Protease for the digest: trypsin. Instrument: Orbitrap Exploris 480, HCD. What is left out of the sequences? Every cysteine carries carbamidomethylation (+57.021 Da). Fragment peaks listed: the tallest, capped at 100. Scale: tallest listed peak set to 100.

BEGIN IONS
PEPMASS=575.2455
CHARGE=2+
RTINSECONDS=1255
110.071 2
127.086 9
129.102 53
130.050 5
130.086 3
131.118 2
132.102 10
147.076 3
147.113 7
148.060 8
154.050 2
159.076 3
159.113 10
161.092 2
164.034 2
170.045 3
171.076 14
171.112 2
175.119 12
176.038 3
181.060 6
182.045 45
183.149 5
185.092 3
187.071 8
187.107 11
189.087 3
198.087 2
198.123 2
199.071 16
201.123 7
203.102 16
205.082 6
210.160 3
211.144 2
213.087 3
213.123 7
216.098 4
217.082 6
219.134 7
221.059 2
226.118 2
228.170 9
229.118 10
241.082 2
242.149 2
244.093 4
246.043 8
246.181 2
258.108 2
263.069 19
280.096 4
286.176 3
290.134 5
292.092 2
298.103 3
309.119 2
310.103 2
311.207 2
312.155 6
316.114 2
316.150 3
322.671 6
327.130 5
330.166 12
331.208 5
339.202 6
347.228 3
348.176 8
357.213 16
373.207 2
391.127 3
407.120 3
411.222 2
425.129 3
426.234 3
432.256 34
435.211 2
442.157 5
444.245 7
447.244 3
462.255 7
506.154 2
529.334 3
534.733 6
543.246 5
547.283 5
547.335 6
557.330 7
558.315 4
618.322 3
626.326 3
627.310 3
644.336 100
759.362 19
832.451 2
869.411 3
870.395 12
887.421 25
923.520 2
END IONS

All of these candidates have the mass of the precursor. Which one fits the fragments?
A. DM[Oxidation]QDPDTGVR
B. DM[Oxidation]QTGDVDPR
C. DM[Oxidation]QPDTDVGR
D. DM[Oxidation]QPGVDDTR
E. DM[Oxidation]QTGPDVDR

A, DM[Oxidation]QDPDTGVR. Count of matched b and y ions: 11 for A, 5 for B, 7 for C, 5 for D and 5 for E.

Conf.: very high, 99%
Assignments: 175.119: y1; 331.208: y3; 432.256: y4; 547.283: y5; 644.336: y6; 322.671: y6++; 759.362: y7; 887.421: y8; 263.069: b2; 391.127: b3; 506.154: b4; 626.326: y6-H2O; 627.310: y6-NH3; 869.411: y8-H2O; 870.395: y8-NH3; 435.211: y8-H2O++; 199.071: b2-CH4SO; 327.130: b3-CH4SO; 442.157: b4-CH4SO; 543.246: parent-CH4SO++